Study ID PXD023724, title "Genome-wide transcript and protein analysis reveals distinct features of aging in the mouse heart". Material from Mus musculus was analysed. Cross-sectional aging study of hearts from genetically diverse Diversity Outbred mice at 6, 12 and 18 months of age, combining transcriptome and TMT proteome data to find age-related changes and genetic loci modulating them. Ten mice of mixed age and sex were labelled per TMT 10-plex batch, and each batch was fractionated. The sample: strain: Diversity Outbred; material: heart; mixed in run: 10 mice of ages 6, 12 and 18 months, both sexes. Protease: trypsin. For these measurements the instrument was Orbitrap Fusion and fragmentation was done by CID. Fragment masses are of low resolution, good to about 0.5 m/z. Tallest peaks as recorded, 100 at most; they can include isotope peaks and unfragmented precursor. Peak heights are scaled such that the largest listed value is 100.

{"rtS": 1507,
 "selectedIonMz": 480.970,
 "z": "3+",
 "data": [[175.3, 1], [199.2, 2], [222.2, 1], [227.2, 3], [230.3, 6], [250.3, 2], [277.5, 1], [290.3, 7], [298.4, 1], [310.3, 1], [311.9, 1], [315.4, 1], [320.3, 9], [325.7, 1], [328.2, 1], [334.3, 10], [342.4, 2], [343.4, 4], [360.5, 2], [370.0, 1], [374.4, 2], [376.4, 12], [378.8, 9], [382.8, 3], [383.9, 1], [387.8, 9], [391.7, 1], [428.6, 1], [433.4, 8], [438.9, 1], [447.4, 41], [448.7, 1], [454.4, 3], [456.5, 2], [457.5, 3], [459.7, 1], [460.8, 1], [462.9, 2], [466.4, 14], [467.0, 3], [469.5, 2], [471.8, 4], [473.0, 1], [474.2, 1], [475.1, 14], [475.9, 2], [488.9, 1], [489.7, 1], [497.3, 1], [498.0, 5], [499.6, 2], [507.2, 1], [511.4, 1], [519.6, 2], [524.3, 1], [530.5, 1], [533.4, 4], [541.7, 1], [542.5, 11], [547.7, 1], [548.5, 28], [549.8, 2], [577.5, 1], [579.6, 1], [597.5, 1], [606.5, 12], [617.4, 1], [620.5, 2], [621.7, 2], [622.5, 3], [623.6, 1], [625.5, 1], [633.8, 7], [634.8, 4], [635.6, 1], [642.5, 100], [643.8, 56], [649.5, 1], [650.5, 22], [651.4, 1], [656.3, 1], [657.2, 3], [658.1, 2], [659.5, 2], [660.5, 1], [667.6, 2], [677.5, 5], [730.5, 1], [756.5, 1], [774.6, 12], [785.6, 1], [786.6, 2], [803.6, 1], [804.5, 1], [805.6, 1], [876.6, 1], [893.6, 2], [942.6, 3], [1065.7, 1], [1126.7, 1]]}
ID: (tmt)-IRPAPETAK(tmt), very high
PTMs: a TMT 6/10/11-plex tag on the N-terminus and a TMT 6/10/11-plex tag on K9 | Formula: C59[13C]8H115N15[15N]2O17 | Theoretical neutral mass: 1439.8866 Da | Backbone bonds with an ion: 7 of 8 | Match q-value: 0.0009 | Protein match: Complement C3 (C3, P01027) | Taxon: Mus musculus
Identified fragments:
376.4	y1
447.4	y2
548.5	y3
677.5	y4
774.6	y5
387.8	y5++
942.6	y7
471.8	y7++
549.8	y8++
343.4	b1
250.3	b2++
667.6	b4
334.3	b4++
382.8	b5++
498.0	b7++
533.4	b8++
659.5	y4-H2O
378.8	y5-H2O++
462.9	y7-H2O++
650.5	b4-NH3
475.1	prec-H2O+++
651.4	b4-NH3 M+1
660.5	y4-H2O M+1